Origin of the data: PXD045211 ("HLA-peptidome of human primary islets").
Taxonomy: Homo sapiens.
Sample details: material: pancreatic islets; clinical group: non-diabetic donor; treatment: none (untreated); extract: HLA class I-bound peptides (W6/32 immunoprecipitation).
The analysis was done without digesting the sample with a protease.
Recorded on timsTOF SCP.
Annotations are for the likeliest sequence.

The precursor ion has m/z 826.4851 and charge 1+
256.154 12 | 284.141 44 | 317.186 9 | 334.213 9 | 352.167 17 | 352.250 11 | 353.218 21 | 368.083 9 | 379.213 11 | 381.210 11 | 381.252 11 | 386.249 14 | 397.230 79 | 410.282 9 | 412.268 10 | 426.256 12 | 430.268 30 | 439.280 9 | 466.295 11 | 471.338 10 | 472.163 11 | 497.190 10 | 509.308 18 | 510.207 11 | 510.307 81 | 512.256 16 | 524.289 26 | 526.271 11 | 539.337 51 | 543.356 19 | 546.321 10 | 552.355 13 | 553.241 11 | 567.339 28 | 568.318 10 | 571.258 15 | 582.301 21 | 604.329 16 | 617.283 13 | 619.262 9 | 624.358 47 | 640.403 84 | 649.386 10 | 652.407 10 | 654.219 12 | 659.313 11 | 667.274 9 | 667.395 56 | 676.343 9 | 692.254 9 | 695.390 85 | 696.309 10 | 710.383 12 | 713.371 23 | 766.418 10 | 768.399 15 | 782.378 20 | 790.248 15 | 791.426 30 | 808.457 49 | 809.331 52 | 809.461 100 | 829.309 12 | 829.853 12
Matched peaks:
mz,ion
317.186,y4
430.268,y5
543.356,y6
640.403,y7
284.141,b2
397.230,b3
510.307,b4
567.339,b5
624.358,b6
695.390,b7
256.154,a2
539.337,a5
667.395,a7
808.457,prec-18
809.461,prec-17
381.252,int PILG
509.308,int PILGGA
First choice: WPILGGAL
Confidence in the match: confident, 98%
Other candidates: none found
Mods: none | Formula: C41H63N9O9 | Precursor error: +3.6 ppm | Bond coverage: 7 of 7 | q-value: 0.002 | Source protein: Tumor necrosis factor receptor superfamily member 12A (TNFRSF12A, Q9NP84) | Residues: 79-86 | Organism: Homo sapiens | Observed mass: 825.478 Da | Residues the ladder does not order: none